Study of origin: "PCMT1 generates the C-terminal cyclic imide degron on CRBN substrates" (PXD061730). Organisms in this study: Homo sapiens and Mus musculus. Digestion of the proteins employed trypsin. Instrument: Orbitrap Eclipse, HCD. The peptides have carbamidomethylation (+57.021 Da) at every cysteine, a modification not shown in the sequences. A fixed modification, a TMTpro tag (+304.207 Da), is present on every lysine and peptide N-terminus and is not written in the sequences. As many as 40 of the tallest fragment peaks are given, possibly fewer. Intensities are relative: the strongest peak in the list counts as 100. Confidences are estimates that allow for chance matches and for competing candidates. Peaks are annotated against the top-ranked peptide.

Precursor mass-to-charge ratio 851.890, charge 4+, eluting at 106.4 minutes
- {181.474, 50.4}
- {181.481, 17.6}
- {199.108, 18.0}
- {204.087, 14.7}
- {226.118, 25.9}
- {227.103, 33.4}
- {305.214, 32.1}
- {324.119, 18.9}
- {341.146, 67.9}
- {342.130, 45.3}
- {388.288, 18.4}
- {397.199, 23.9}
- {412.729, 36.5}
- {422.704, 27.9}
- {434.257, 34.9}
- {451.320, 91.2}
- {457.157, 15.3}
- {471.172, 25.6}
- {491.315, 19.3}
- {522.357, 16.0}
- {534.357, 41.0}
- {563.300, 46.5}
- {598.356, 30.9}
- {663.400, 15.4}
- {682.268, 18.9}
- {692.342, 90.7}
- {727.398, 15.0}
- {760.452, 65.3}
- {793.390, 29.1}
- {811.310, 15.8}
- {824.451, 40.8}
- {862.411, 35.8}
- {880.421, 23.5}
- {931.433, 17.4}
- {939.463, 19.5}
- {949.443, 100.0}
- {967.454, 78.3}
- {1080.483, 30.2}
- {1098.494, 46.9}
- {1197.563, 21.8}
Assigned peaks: 451.320 y1 +K; 598.356 y2 +M[Oxidation]; 727.398 y3 +E; 824.451 y4 +P; 412.729 y4++; 434.257 b1 +E; 563.300 b2 +E; 692.342 b3 +E; 793.390 b4 +T; 880.421 b5 +S; 967.454 b6 +S; 1098.494 b7 +M; 1197.563 b8 +V; 534.357 y2-CH4SO; 663.400 y3-CH4SO; 760.452 y4-CH4SO; 862.411 b5-H2O; 949.443 b6-H2O; 1080.483 b7-H2O; 939.463 a6; 199.108 internal PE-CO; 226.118 internal PQ; 227.103 internal PE; 324.119 internal DPE-H2O; 341.146 internal PQD; 342.130 internal DPE; 457.157 internal DPED; 471.172 internal PEDE; 682.268 internal PQDPED; 305.214 whole tag
Best hit: EEETSSMVPQDPEDELETDDPEM[Oxidation]K
Estimated confidence: 0.99
Chemical formula: C128[13C]14H224N28[15N]4O59S2 | Calculated monoisotopic mass: 3403.5304 Da | Matched intensity: 84% | Bond coverage: 12 of 23 | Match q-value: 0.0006 | Source protein: Calcium/calmodulin-dependent protein kinase type IV (Camk4, P08414) | Location: 407-430 | Residues the ladder does not order: P9-D20